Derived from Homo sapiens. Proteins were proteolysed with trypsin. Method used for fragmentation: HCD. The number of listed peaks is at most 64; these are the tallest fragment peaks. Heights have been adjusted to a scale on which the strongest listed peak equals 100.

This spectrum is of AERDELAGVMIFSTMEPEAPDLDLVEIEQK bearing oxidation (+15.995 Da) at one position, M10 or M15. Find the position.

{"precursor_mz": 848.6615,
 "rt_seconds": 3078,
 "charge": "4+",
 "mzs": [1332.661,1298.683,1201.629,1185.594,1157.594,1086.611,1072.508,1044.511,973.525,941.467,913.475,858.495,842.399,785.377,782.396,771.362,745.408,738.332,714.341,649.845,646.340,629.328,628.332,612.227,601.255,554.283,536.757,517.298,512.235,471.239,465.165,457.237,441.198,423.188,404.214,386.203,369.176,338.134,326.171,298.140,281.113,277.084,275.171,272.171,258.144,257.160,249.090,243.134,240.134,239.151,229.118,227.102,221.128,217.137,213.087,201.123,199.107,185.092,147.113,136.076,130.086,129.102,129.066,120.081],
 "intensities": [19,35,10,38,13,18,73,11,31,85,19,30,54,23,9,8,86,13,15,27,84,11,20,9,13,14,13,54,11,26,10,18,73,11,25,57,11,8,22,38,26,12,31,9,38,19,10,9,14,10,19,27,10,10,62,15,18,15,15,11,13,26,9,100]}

The modified residue is M15: AERDELAGVMIFSTM(ox)EPEAPDLDLVEIEQK. What is seen for b10 at 1072.508, b11 at 1185.594 and b12 at 1332.661 fits M15 and does not fit M10.

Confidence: confident, 99%
Peaks accounted for: y1 at 147.113, y2 at 275.171, y3 at 404.214, y4 at 517.298, y5 at 646.340, y6 at 745.408, y7 at 858.495, y8 at 973.525, y9 at 1086.611, y10 at 1201.629, y11 at 1298.683, y11²⁺ at 649.845, b5 at 601.255, b6 at 714.341, b7 at 785.377, b8 at 842.399, b9 at 941.467, b9²⁺ at 471.239, b10 at 1072.508, b10²⁺ at 536.757, b11 at 1185.594, b12 at 1332.661, y1-H2O at 129.102, y1-NH3 at 130.086, y2-H2O at 257.160, y2-NH3 at 258.144, y3-H2O at 386.203, y5-H2O at 628.332, a9 at 913.475, a10 at 1044.511, a11 at 1157.594, internal-AG at 129.066, internal-PD-CO at 185.092, internal-EP-CO at 199.107, internal-DL-CO at 201.123, internal-PD at 213.087, internal-EP at 227.102, internal-DL at 229.118, internal-EL at 243.134, internal-TM(ox) at 249.090, internal-M(ox)E at 277.084, internal-PEA at 298.140, internal-PDL at 326.171, internal-PDLD at 441.198, internal-STM(ox)E at 465.165, internal-PDLDL at 554.283, immonium F at 120.081